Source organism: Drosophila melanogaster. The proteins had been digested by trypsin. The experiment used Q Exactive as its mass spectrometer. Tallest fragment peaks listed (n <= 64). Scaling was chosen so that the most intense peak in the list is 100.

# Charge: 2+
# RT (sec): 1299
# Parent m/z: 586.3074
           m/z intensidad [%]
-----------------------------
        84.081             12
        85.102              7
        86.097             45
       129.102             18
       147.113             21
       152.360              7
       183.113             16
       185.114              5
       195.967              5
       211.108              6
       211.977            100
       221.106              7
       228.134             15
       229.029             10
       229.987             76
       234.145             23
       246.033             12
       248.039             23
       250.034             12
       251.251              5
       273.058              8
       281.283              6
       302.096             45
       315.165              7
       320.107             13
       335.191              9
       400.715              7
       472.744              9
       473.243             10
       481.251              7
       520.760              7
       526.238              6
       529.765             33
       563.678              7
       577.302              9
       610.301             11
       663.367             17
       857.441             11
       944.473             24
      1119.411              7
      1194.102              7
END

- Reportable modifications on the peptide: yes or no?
  None.

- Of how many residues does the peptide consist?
  Residue count: 11.

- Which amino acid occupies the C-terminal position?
  K, lysine.

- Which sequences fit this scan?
  LNSGHTNLTSK (prob. 0.99)

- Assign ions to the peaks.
  84.081 -> immonium K-NH3 | 86.097 -> immonium L/I | 129.102 -> y1-H2O | 147.113 -> y1 | 211.108 -> b2-NH3 | 228.134 -> b2 | 234.145 -> y2 | 315.165 -> b3 | 335.191 -> y3 | 400.715 -> y7 2+ | 472.744 -> y9 2+ | 473.243 -> y9 2+ M+1 | 520.760 -> y10-H2O 2+ | 529.765 -> y10 2+ | 577.302 -> precursor-H2O 2+ | 610.301 -> b6 | 663.367 -> y6 | 857.441 -> y8 | 944.473 -> y9